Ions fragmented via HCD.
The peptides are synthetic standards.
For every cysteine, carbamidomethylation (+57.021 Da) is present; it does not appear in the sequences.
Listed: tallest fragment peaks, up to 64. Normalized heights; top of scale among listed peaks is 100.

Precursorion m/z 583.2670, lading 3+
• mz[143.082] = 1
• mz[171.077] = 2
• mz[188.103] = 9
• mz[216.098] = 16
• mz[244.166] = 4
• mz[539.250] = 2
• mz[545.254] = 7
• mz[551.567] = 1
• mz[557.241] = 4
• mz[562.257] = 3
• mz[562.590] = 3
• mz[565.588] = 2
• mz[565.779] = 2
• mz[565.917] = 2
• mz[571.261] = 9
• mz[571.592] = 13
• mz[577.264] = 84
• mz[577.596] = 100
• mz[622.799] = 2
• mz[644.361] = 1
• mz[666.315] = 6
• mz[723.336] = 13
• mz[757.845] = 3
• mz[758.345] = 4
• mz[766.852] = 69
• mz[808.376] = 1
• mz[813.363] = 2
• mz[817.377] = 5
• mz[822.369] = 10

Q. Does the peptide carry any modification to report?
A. The answer is no.

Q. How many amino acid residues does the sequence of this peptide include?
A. The peptide has 16 residues.

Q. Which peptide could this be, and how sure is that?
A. NTSNSNGHYETAVEPK
Confidence: confident

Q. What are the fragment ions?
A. 188.103 [a2] | 216.098 [b2] | 244.166 [y2] | 545.254 [y15+++] | 565.779 [y10++] | 577.264 [prec-H2O+++] | 577.596 [prec-NH3+++] | 622.799 [y11++] | 644.361 [y6] | 666.315 [y12++] | 723.336 [y13++] | 757.845 [y14-H2O++] | 758.345 [y14-NH3++] | 766.852 [y14++] | 808.376 [y15-H2O++] | 817.377 [y15++]